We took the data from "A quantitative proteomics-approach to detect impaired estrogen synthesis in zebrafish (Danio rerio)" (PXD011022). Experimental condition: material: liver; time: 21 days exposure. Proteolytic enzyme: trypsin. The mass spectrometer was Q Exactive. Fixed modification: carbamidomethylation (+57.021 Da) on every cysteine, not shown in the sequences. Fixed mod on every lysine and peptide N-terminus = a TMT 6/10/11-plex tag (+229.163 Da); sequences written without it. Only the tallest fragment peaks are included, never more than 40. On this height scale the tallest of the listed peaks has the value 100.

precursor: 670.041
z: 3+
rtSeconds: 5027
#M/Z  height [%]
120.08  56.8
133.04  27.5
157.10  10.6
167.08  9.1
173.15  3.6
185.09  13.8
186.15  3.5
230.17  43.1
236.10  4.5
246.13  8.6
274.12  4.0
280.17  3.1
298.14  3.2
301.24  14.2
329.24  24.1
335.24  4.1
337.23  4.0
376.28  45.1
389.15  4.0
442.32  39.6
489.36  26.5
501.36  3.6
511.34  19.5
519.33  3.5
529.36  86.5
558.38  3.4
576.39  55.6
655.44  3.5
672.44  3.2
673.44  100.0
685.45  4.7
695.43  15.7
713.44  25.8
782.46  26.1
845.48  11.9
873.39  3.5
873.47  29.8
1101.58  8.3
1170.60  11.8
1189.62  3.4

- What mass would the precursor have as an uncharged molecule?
  A neutral mass of 2007.101 Da follows from (m/z − 1.00728) × 3.

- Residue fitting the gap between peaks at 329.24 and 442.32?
  Spacing 113.08 -> leucine or isoleucine (L/I), residue mass 113.08.

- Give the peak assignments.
  376.28	y1 +K
489.36	y2 +L
576.39	y3 +S
673.44	y4 +P
337.23	y4(2+)
329.24	b1 +V
442.32	b2 +L
529.36	b3 +S
713.44	b5 +PS
873.47	b6 +C
1101.58	b8 +LD
558.38	y3-H2O
655.44	y4-H2O
511.34	b3-H2O
695.43	b5-H2O
1170.60	b9-H2O
301.24	a1
501.36	a3
685.45	a5
845.48	a6
157.10	internal SP-CO
167.08	internal SP-H2O
185.09	internal SP
246.13	internal CL-CO
274.12	internal CL
389.15	internal CLD
120.08	imm F
133.04	imm C(cam)
230.17	cleaved tag

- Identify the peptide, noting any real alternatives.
  1. VLSPSCLDSFPSLK - 0.99

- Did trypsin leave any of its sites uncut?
  None.